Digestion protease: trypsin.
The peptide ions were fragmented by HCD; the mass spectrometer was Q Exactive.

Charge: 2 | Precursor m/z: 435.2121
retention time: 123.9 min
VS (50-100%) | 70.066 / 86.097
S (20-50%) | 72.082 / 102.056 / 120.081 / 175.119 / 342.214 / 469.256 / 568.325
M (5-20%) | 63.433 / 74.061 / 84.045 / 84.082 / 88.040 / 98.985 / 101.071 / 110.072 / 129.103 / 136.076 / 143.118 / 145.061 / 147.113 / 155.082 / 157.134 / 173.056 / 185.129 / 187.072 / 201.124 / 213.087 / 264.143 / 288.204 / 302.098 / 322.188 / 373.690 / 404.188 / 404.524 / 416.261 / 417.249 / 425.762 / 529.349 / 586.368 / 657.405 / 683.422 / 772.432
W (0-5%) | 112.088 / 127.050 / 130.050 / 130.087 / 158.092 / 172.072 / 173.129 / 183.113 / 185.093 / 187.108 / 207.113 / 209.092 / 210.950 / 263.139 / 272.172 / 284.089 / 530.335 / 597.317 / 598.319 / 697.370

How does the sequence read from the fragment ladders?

Precursor m/z = 435.2121, charge = 2+, neutral mass = 868.410 Da.

From a start of water plus a proton (19.018), the y ions read from the C-terminal end:
y1 175.119: +156.101 = R
y2 322.188: +147.069 = F
y3 469.256: +147.068 = F
y4 568.325: +99.069 = V
y5 697.370: +129.045 = E
Gap from the last y ion to MH+: 172.05 = possibly D + G

b series from the N-terminal end, starting value H+ (1.007):
b2 173.056: +172.049 = possibly D + G
b3 302.098: +129.042 = E

So far the sequence reads <gap 172.049>EVFFR, with masses in place of the unread parts.

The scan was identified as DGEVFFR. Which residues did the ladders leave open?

172.049: DG, 172.048 by calculation
Calculated mass 868.408 Da; observed 868.410 Da.

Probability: 99%
Peak assignments: 175.119 (y(1)+ +R), 322.188 (y(2)+ +F), 469.256 (y(3)+ +F), 568.325 (y(4)+ +V), 697.370 (y(5)+ +E), 173.056 (b(2)+ +DG), 302.098 (b(3)+ +E), 158.092 (y(1)-NH3+), 284.089 (b(3)-H2O+), 88.040 (a(1)+), 145.061 (a(2)+), 72.082 (immonium V), 84.045 (immonium E-H2O), 102.056 (immonium E), 112.088 (immonium R-NH3), 120.081 (immonium F)